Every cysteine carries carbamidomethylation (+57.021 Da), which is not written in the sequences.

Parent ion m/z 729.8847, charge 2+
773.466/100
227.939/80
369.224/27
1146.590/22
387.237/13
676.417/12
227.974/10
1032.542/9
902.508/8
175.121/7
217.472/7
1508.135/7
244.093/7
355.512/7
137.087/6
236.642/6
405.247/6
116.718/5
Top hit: LAQDEEPPPLPPR
Est. probability: 99%
Modified residues: none
Error: +2.3 ppm
Explained intensity: 60%
Protein match: Spermatogenesis-associated protein 2-like protein (Spata2l, Q8BNN1)
Species: Mus musculus
Peaks accounted for: y1 at 175.121, internal-QD at 244.093, y3 at 369.224, y7^2+ at 387.237, internal-PPPL at 405.247, y6 at 676.417, y7 at 773.466, y8 at 902.508, y10 at 1146.590

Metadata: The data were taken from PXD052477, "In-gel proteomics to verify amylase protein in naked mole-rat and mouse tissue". Species in the dataset: Mus musculus and Heterocephalus glaber. Sample details: extract: in-gel tryptic digest. Proteolysis: trypsin. Peptides were fragmented with HCD and the spectra were recorded on Orbitrap Exploris 480.